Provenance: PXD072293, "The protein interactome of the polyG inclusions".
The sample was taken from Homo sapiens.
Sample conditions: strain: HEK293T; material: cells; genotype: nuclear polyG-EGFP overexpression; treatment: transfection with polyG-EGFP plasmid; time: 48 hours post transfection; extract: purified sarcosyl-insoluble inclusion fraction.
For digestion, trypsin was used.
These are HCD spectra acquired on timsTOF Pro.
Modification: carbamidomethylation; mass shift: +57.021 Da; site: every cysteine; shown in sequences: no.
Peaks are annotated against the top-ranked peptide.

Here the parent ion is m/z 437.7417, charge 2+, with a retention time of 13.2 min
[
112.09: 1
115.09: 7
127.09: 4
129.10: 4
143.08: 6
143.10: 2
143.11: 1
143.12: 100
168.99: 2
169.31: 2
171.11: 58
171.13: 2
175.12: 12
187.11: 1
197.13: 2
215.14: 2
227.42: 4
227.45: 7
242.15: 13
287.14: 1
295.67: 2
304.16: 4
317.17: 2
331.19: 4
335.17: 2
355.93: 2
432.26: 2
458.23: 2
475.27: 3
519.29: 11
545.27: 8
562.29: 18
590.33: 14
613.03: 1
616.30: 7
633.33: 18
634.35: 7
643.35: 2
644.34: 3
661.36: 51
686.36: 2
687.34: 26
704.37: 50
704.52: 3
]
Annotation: a2 = 143.12, b2 = 171.11, y6 = 704.37, y6-17 = 687.34, y4 = 562.29, y5 = 633.33, b3 = 242.15, y1 = 175.12, y4-17 = 545.27, internal-AA-28 = 115.09, y5-17 = 616.30, internal-AA = 143.08, y2 = 304.16, y3 = 475.27, y5^2+ = 317.17, y6-18 = 686.36, y3-17 = 458.23, Imm-R-17 = 112.09, y2-17 = 287.14
Leading candidate: AVAASK[Carbamyl]ER
Match confidence: strong
Modified residues: carbamylation on K6; Backbone bonds with an ion: 6 of 7; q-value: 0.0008; Observed mass: 873.469 Da